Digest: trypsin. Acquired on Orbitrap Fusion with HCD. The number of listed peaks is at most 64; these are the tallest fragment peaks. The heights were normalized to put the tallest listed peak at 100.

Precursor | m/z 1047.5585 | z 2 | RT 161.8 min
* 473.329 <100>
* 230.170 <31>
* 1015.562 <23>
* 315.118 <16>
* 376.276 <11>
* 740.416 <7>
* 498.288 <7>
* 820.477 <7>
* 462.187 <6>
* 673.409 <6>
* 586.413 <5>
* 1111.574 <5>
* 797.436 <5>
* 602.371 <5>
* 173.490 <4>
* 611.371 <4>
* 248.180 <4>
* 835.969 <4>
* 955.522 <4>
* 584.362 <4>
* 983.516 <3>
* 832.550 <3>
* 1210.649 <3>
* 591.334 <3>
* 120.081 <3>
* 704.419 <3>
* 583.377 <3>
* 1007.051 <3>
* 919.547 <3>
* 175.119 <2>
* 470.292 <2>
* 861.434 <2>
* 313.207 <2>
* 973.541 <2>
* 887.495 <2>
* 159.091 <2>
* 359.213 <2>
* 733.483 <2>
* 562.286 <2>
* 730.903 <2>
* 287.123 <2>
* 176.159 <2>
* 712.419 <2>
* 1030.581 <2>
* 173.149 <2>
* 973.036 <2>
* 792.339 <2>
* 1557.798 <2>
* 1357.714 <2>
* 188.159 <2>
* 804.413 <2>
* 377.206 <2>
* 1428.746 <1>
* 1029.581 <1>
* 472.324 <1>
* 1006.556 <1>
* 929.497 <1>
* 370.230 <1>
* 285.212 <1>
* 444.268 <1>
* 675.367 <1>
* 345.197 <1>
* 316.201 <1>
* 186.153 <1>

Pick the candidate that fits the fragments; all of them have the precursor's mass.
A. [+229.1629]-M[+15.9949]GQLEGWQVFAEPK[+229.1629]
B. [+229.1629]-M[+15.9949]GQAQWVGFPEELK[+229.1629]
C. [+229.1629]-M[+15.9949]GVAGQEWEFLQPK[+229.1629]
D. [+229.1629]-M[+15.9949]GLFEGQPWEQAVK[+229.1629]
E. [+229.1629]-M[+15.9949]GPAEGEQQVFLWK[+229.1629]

A; [+229.1629]-M[+15.9949]GQLEGWQVFAEPK[+229.1629]. Series b and y, matched ions: 11 for A, 3 for B, 3 for C, 2 for D and 2 for E.

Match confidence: high
Identified fragments: 473.329 [y2]; 230.170 [tag ion]; 1015.562 [precursor-CH4SO 2+]; 376.276 [y1]; 740.416 [b5-CH4SO]; 498.288 [b3-CH4SO]; 820.477 [y5]; 673.409 [y4]; 1111.574 [b8-CH4SO]; 797.436 [b6-CH4SO]; 602.371 [y3]; 611.371 [b4-CH4SO]; 584.362 [y3-H2O]; 983.516 [b7-CH4SO]; 1210.649 [b9-CH4SO]; 120.081 [Imm-F]; 919.547 [y6]; 861.434 [b6]; 159.091 [Imm-W]; 562.286 [b3]; 1030.581 [y7-NH3]; 1557.798 [b12-CH4SO]; 1357.714 [b10-CH4SO]; 804.413 [b5]; 377.206 [b1]; 1428.746 [b11-CH4SO]; 370.230 [b2-CH4SO]; 675.367 [b4]